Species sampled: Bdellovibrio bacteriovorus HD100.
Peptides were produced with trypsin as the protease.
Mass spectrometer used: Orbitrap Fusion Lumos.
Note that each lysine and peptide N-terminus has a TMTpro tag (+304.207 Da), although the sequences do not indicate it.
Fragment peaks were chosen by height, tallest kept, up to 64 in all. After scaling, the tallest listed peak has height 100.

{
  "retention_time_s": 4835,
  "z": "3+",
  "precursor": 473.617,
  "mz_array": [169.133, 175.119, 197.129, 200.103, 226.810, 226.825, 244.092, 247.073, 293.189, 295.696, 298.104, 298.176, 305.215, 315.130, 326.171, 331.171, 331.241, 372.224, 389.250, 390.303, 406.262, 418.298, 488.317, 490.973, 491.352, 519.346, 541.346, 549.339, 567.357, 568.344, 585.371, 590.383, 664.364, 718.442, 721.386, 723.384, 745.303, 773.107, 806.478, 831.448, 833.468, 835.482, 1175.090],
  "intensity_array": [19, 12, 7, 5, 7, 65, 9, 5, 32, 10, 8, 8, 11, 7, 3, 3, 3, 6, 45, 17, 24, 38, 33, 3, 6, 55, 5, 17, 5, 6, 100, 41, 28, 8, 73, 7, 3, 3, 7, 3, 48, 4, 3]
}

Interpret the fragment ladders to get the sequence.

Precursor (3+) at m/z 473.617: neutral mass 1417.829 Da.

y-ion series, C-terminus onward, starting at 19.018 (water plus a proton):
y1 175.119: +156.101 = R
y3 389.250: +214.131 = tentatively L/I + T, order unknown
y4 488.317: +99.067 = V
y5 585.371: +97.054 = P
Delta (MH+ - last y): 833.47 = an unread stretch

Beginning at a proton (1.007), read the b ions from the N-terminus:
b1 418.298: +417.291 = L/I with the terminal +304.21
b2 549.339: +131.041 = M
b3 664.364: +115.025 = D
b4 721.386: +57.022 = G

Across the two ladders, b 721.386 to the complement of y 585.371: 113.09 = L/I

These singly charged ions give only part of the sequence: LMDGLPV[214.131 Da]R. L is written for L/I.

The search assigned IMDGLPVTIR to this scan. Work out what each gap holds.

214.131: TI, 214.132 by calculation
The whole peptide comes to 1417.829 Da, against 1417.829 measured.

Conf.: almost certain
Assigned peaks:
169.133 → internal-PV-CO
175.119 → y1
197.129 → internal-PV
247.073 → internal-MD
293.189 → y5^2
298.176 → internal-PVT
305.215 → tag ion
372.224 → y3-NH3
389.250 → y3
390.303 → a1
418.298 → b1
488.317 → y4
549.339 → b2
567.357 → y5-H2O
568.344 → y5-NH3
585.371 → y5
664.364 → b3
721.386 → b4